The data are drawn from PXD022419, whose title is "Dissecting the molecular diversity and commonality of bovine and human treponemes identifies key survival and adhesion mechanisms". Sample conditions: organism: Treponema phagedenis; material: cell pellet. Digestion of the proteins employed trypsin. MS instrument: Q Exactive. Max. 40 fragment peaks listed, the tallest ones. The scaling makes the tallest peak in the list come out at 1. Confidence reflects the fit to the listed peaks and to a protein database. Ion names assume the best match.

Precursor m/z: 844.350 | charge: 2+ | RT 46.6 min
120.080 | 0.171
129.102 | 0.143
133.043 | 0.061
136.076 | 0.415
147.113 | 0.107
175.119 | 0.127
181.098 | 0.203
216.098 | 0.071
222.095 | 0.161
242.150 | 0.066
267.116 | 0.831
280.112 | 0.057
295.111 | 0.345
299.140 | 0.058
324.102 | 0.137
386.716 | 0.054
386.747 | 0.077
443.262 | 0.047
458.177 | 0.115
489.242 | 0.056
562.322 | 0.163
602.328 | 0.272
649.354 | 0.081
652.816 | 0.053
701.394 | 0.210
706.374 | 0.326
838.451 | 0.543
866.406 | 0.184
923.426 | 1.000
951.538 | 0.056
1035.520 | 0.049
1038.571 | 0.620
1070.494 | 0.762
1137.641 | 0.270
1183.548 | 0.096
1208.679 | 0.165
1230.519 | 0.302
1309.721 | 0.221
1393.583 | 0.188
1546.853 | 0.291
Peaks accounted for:
147.113  y1
562.322  y6
649.354  y7
706.374  y8
866.406  y9
923.426  y10
1070.494  y11
1230.519  y12
1393.583  y13
295.111  b2
458.177  b3
129.102  y1-H2O
267.116  a2
324.102  int(YC[+57.0215])
120.080  imm. F
133.043  imm. C(cam)
136.076  imm. Y
Likeliest peptide: MYYC[+57.0215]FGC[+57.0215]GSGGSTIK
Match confidence: high
Chemical formula: C72H106N18O23S3
Calculated monoisotopic mass: 1686.6840 Da
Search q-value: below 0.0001
From protein: DNA primase (dnaG, A0A0B7GW32)
Order not fixed by the main ion series: M1-Y2, G10-I14
Likely interfering peptide: KSQVFSTAADGQTAVSIHVLQGER [z=3] - y1 175.119, b4 443.262, y4 489.242, y5 602.328, y6 701.394, y7 838.451, y8 951.538, y9 1038.571, y10 1137.641, y11 1208.679, y12 1309.721